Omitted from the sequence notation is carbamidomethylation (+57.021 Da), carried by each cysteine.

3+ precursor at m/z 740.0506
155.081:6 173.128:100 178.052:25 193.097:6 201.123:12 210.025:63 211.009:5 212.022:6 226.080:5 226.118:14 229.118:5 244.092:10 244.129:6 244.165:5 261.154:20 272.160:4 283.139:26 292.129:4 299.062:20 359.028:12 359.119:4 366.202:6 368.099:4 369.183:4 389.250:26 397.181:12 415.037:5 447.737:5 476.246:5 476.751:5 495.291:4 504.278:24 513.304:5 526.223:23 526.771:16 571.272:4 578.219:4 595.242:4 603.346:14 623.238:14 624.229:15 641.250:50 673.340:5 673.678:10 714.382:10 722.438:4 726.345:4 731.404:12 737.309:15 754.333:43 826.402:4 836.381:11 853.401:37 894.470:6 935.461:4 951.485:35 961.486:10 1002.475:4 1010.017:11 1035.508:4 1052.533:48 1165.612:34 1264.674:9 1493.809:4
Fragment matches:
ion	m/z
y2 +NK	261.154
y3 +K	389.250
y4 +D	504.278
y5 +V	603.346
y6 +Q	731.404
y6(2+)	366.202
y7 +Y	894.470
y7(2+)	447.737
y8 +G	951.485
y8(2+)	476.246
y9 +T	1052.533
y9(2+)	526.771
y10 +L	1165.612
y11 +V	1264.674
y18(3+)	673.340
b2 +SL	201.123
b7	726.345
y2-17	244.129
y6-17	714.382
b10-18	1035.508
a2	173.128
internal PG	155.081
internal NE-18	226.080
internal DL	229.118
internal NE	244.092
internal LTG	272.160
internal PGQ	283.139
internal YQ	292.129
internal NED	359.119
internal PGQN	397.181
internal PGQNE	526.223
internal PGQNED	641.250
y8(2+)+i	476.751
y18(3+)+i	673.678
First choice: SLPGQNEDLVLTGYQVDKNK
Confidence in the match: 99%
Mods: none; Elemental formula: C96H156N26O34; Share of listed intensity explained: 61%; Protein's organism: Homo sapiens; Observed mass: 2217.130 Da; Order not fixed by the main ion series: S1-L2, P3-E7, D8-L9, N19-K20

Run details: Sampled organism(s): Homo sapiens. The sample: run type: pooled QC. Protein digestion was performed with trypsin. Tandem mass spectra were obtained on Q Exactive Plus by means of HCD fragmentation.